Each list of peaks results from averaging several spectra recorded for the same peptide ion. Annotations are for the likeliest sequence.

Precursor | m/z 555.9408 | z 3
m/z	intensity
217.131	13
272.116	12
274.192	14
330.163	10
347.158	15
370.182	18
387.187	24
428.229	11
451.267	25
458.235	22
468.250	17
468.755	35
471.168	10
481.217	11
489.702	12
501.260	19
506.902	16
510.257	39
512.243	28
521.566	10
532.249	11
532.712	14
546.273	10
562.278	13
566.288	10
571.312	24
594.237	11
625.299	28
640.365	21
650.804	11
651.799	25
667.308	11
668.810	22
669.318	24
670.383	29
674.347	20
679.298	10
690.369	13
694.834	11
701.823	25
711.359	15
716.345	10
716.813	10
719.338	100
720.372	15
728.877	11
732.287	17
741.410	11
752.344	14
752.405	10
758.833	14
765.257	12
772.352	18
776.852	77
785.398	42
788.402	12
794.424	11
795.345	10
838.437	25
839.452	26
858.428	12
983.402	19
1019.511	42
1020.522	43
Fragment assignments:
b3: 330.16
y3: 387.19
y4: 458.24
b9-H2O^2: 489.70
y9-H2O^2: 501.26
y9^2: 510.26
y5: 571.31
y11^2: 625.30
y12^2: 668.81
y12^2 isotope: 669.32
y6: 670.38
y13^2: 719.34
y14^2: 776.85
y7: 785.40
y9: 1019.51
y9 isotope: 1020.52
Match: LDTSTEPHDVIAPDR (99%)
Share of listed intensity explained: 43% | Order not shown by the fragments: T5-E6, P7-H8, P13-R15

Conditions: The sample material stems from Zea mays. Fragmentation mode: CID.